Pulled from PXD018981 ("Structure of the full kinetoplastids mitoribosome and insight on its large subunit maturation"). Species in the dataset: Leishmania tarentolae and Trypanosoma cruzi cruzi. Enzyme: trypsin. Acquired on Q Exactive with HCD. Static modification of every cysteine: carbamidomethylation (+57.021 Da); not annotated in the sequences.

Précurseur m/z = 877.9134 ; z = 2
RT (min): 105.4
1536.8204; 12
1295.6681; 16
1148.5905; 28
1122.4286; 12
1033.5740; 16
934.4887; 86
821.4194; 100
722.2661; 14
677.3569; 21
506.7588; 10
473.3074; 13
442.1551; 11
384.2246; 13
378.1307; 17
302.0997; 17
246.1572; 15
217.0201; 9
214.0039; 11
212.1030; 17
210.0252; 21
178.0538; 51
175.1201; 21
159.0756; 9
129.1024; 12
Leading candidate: ASADDFDVIGSSVSTAGR, 0.90
Calculated mass: 1753.8119 Da; Precursor error: +0.2 ppm; Share of listed intensity explained: 68%; Bond coverage: 8 of 17; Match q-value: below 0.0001; Residues the ladder does not order: A1-S2, A3-D5, G10-S11, S12-G17
Peaks accounted for: 159.08 -> b2, 175.12 -> y1, 212.10 -> b3-H2O, 302.10 -> internal ADD, 378.13 -> internal DDF, 442.16 -> b5-H2O, 677.36 -> y7, 722.27 -> b7, 821.42 -> y9, 934.49 -> y10, 1033.57 -> y11, 1148.59 -> y12, 1295.67 -> y13